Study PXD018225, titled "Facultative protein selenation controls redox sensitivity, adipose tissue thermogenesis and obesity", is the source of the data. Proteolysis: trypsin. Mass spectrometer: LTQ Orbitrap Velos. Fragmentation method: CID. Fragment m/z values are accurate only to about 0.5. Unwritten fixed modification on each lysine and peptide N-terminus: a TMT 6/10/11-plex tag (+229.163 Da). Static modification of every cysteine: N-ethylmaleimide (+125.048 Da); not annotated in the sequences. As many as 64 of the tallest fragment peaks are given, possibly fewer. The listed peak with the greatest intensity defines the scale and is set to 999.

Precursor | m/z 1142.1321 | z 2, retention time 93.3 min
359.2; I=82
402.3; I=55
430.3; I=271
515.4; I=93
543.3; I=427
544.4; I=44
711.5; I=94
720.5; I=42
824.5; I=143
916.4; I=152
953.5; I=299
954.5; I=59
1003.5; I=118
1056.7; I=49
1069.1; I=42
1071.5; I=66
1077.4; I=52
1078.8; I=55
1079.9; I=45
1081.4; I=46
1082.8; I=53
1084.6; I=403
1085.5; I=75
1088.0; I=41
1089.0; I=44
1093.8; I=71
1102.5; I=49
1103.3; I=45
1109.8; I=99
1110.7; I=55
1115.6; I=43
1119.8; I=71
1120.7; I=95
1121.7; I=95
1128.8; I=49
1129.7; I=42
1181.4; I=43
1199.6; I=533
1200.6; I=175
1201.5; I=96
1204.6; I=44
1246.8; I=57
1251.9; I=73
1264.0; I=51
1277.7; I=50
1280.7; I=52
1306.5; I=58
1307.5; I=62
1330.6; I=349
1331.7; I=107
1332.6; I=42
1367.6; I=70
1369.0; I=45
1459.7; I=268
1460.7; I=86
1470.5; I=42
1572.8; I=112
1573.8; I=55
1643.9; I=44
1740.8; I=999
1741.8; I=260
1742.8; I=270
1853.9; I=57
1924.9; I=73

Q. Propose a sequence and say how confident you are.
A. EALPALEMPVSPVTTTEIR
Est. probability: 99%

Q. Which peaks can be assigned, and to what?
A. [(359.2, "b1"), (402.3, "a2"), (430.3, "b2"), (515.4, "a3"), (543.3, "b3"), (544.4, "b3 iso1"), (711.5, "b5"), (720.5, "y6"), (824.5, "b6"), (916.4, "y8"), (953.5, "b7"), (954.5, "b7 iso1"), (1003.5, "y9"), (1084.6, "b8"), (1102.5, "y10"), (1199.6, "y11"), (1200.6, "y11 iso1"), (1280.7, "b10"), (1330.6, "y12"), (1331.7, "y12 iso1"), (1367.6, "b11"), (1459.7, "y13"), (1460.7, "y13 iso1"), (1572.8, "y14"), (1573.8, "y14 iso1"), (1643.9, "y15"), (1740.8, "y16"), (1741.8, "y16 iso1"), (1853.9, "y17"), (1924.9, "y18")]

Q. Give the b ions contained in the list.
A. b1, b2, b3, b5, b6, b7, b8, b10 and b11.

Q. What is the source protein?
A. Twinkle mtDNA helicase (Twnk, Q8CIW5), residues 43 to 61.